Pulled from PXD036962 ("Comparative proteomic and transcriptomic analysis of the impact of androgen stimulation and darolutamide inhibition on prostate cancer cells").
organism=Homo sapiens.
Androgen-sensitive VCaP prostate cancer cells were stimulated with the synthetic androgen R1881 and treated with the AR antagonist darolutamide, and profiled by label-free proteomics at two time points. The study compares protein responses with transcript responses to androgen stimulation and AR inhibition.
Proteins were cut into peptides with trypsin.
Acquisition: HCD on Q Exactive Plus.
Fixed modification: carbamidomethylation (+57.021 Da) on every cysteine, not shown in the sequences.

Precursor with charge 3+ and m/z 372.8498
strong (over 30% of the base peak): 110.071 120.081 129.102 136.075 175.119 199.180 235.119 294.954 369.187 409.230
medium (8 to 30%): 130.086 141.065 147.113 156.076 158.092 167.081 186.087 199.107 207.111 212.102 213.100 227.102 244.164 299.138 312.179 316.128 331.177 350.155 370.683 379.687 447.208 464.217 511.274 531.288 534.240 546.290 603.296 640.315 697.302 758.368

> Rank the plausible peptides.
PGGFPDHPHR, very strong

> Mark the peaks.
imm H at 110.071, imm F at 120.081, y1-NH3 at 158.092, y1 at 175.119, b3 at 212.102, y2 at 312.179, y6-H2O++ at 370.683, y6++ at 379.687, y3 at 409.230, y4 at 546.290, y6 at 758.368

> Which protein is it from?
Pirin (PIR, O00625), residues 50 to 59.

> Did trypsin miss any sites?
No site was missed.

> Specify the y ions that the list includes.
y1, y2, y3, y4 and y6.